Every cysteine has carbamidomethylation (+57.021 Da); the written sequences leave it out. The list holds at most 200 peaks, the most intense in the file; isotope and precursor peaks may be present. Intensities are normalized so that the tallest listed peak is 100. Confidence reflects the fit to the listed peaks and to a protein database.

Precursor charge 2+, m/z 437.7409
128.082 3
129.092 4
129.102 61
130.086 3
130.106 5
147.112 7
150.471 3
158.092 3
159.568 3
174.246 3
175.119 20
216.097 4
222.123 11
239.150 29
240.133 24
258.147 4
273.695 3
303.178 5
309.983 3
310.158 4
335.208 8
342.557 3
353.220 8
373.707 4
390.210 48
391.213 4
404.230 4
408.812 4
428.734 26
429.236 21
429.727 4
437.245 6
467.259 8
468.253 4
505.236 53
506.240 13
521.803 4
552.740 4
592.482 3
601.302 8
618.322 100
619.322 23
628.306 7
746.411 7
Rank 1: QKLDSQR
Probability: 99%
Next best: none
Modifications: none | Chemical formula: C35H63N13O13 | Theoretical neutral mass: 873.4668 Da | Backbone bonds with an ion: 6 of 6 | Taxon: Homo sapiens | Order taken from the database: none
Fragment assignments:
- y1-NH3+, 158.092
- y1+, 175.119
- internal SQ, 216.097
- b2-H2O+, 239.150
- b2-NH3+, 240.133
- y2+, 303.178
- b3-NH3+, 353.220
- y6++, 373.707
- y3+, 390.210
- y3+ isotope, 391.213
- precursor-H2O++, 428.734
- precursor-H2O++ isotope, 429.236
- b4-H2O+, 467.259
- y4+, 505.236
- y4+ isotope, 506.240
- y5-NH3+, 601.302
- y5+, 618.322
- y5+ isotope, 619.322
- y6+, 746.411

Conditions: The sample analysed here came from Homo sapiens. Conditions of this sample: strain: HEK293T; material: cells; genotype: 3x-FLAG-viperin overexpression; treatment: anti-FLAG pull-down; extract: anti-FLAG immunoprecipitation. The peptides come from proteins digested with trypsin. The instrument in this experiment was Orbitrap Fusion; ions were fragmented by HCD.